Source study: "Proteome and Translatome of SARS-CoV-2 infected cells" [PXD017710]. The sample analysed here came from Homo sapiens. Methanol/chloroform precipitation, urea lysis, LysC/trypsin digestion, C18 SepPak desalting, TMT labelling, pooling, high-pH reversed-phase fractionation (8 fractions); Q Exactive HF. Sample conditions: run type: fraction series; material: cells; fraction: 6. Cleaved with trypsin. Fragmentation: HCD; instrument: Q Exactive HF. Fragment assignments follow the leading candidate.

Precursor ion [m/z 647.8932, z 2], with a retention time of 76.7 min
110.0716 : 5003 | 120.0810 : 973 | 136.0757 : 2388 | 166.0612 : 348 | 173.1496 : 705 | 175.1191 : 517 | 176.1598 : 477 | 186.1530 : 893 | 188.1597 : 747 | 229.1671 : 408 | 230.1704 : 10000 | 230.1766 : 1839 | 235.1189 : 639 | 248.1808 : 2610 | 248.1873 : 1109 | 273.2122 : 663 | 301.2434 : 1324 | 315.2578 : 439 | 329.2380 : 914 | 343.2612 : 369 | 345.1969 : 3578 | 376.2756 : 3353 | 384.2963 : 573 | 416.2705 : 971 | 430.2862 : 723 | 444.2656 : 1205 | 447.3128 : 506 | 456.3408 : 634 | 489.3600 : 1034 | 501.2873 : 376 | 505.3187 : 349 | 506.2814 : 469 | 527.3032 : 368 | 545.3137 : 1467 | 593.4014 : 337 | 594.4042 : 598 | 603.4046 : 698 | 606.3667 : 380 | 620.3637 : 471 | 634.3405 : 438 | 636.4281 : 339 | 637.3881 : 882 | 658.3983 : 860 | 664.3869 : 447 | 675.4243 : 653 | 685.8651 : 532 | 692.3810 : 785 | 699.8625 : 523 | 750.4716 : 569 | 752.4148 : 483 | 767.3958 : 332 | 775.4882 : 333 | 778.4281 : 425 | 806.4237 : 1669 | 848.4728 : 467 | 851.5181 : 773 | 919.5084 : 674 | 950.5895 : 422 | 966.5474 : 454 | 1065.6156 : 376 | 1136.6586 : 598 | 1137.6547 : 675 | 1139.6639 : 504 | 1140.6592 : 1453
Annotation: 120.0810: immonium F, 230.1704: intact tag, 345.1969: b1, 376.2756: y1, 416.2705: a2, 444.2656: b2, 489.3600: y2, 527.3032: b3-18, 545.3137: b3, 603.4046: y3, 664.3869: a4, 692.3810: b4, 750.4716: y4, 778.4281: a5, 806.4237: b5, 851.5181: y5, 919.5084: b6, 950.5895: y6
First choice: [TMT6plex]-DVTFNLK[TMT6plex] - 0.99
PTMs: a TMT 6/10/11-plex tag on the N-terminus and a TMT 6/10/11-plex tag on K7
Monoisotopic mass: 1293.7698 Da
Intensity explained: 44%
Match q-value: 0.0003
Residues whose order the peaks leave open: none